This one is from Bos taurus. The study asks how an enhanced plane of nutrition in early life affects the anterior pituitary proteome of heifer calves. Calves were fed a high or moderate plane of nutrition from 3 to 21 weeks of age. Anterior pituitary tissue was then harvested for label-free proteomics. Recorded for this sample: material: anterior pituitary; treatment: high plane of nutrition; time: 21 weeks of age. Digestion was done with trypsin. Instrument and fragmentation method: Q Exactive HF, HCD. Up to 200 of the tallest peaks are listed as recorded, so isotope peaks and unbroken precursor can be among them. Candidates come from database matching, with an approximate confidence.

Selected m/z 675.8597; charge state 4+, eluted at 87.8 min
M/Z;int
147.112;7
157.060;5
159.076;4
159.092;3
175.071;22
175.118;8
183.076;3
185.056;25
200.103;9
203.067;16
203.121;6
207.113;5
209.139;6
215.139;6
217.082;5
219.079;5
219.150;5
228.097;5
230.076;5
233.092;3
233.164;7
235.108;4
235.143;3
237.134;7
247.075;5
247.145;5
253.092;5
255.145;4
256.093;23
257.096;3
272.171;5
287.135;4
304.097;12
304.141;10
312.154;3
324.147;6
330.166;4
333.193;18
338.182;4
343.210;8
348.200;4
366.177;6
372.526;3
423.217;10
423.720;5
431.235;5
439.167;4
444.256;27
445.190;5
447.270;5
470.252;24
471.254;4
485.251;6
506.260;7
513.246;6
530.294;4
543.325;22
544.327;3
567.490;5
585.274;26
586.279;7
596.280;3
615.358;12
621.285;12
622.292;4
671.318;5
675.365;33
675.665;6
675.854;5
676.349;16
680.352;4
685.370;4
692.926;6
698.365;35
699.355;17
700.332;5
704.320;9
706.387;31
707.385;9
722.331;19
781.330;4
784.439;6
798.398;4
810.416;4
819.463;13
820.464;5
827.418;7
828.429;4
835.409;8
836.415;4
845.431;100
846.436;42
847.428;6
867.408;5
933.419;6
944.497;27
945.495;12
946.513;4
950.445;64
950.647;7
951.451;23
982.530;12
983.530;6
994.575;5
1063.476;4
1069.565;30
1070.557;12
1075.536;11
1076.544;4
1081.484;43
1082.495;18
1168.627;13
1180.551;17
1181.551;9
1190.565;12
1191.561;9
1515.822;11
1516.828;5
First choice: DSAQSFLTVHVPLHVSYIYVTAPR
Confidence: almost certain, 99%
PTMs: none
Calculated mass: 2699.4071 Da
Explained intensity: 28%
Cleavages seen: 13 of 23
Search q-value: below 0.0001
Protein: Fraser extracellular matrix complex subunit 1 (FRAS1, F1N740)
Protein positions: 3464-3487
Organism: Bos taurus
Precursor neutral mass: 2699.410 Da
Residues the ladder does not order: D1-S2, A3-V11, P12-L13
Fragment ions: 175.071 = a2 | 175.118 = y1 | 185.056 = b2-H2O | 203.067 = b2 | 255.145 = y2-NH3 | 256.093 = b3-H2O | 257.096 = b3-H2O isotope | 272.171 = y2 | 287.135 = internal-SAQ | 338.182 = internal-TVH | 343.210 = y3 | 348.200 = internal-PLH | 444.256 = y4 | 447.270 = internal-HVPL | 543.325 = y5 | 544.327 = y5 isotope | 675.854 = p++++ | 698.365 = b13++ | 706.387 = y6 | 707.385 = y6 isotope | 810.416 = b22+++ | 819.463 = y7 | 820.464 = y7 isotope | 982.530 = y8 | 983.530 = y8 isotope | 1069.565 = y9 | 1168.627 = y10 | 1515.822 = y13 | 1516.828 = y13 isotope